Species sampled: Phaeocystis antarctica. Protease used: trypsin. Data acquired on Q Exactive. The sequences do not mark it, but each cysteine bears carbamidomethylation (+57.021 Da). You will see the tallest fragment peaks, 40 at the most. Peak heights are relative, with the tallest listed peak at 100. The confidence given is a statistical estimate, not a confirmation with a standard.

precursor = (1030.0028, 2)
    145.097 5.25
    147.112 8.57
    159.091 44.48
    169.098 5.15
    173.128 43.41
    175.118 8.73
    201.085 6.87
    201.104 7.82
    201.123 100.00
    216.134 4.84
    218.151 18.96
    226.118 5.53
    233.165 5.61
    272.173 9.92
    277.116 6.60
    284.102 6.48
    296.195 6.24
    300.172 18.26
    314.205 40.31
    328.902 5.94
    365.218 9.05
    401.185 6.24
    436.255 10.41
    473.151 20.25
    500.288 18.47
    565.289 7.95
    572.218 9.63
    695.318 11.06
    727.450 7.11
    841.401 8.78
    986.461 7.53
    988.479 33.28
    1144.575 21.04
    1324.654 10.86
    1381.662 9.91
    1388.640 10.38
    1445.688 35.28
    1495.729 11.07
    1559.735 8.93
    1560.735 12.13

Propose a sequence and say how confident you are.
TVIWNGPM(ox)GVFEFEAFAK (99%)

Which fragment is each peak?
y1	147.11
y2	218.15
y3	365.22
y4	436.26
y5	565.29
y7	841.40
y8	988.48
y10	1144.58
y12	1388.64
y13	1445.69
y14	1559.74
b2	201.12
b3	314.21
b4	500.29
y12-CH4SO	1324.65
y14-CH4SO	1495.73
b3-H2O	296.20
a2	173.13
int EA	201.09
int IW-CO	272.17
int FE	277.12
int IW	300.17
int PM(ox)GV	401.19
Imm-W	159.09
y14 13C	1560.74

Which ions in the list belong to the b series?
b2, b3 and b4.

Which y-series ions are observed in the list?
y1, y2, y3, y4, y5, y7, y8, y10, y12, y13 and y14.

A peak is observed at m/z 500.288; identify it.
The peak at m/z 500.288 comes from b4, that is, the first 4 residues (TVIW), charge 1+.

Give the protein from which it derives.
Phosphoglycerate kinase (PANT1444_LOCUS16923, A0A7S0F4H3), residues 351 to 368.